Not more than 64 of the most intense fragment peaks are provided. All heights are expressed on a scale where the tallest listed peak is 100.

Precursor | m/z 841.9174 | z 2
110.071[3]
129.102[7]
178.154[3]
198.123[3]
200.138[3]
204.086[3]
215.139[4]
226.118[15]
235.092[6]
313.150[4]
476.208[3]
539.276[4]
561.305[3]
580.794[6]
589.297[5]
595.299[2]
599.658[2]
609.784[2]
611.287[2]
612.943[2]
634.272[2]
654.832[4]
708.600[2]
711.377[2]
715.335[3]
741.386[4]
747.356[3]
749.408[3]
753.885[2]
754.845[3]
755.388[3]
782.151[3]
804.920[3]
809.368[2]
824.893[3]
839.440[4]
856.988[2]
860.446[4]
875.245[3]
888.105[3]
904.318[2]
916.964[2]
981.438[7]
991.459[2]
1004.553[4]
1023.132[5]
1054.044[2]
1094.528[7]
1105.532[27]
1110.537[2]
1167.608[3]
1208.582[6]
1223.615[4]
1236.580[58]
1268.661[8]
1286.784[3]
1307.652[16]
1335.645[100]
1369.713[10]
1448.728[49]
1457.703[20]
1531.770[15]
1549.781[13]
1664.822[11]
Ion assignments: 235.092 y_2; 715.335 y_6; 981.438 y_8; 1094.528 y_9; 1457.703 y_12; 226.118 b_2; 313.150 b_3; 476.208 b_4; 589.297 b_5; 839.440 b_7; 1105.532 b_9; 1236.580 b_10; 1335.645 b_11; 1448.728 b_12; 1549.781 b_13; 595.299 y_10-18^2; 609.784 b_10-18^2; 1531.770 b_13-18; 198.123 a_2; 1208.582 a_10; 1307.652 a_11; 215.139 internal-IT; 110.071 imm. H
ID: PQSYLIHEHMVITD
How sure: very high
PTMs: none | Elemental formula: C75H115N19O23S | Theoretical neutral mass: 1681.8134 Da | Matched intensity: 72% | Backbone bonds with an ion: 12 of 13 | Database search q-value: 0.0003 | From protein: Integral membrane protein 2B (ITM2B, Q3T0P7) | Location: 194-207 | Protein's organism: Bos taurus | Order not shown by the fragments: P1-Q2

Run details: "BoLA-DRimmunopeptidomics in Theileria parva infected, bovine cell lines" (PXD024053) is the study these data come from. Taxonomy: Bos taurus. Immunopeptidomics of Theileria parva-infected bovine lymphocyte cell lines with defined BoLA genotypes, to identify parasite peptides presented by BoLA-I and BoLA-DR as candidate T-cell antigens. These runs hold BoLA-DR (ILA-21) eluted peptides from individual cell lines, split into pooled odd and even HPLC fractions. There was no protease digestion in this experiment.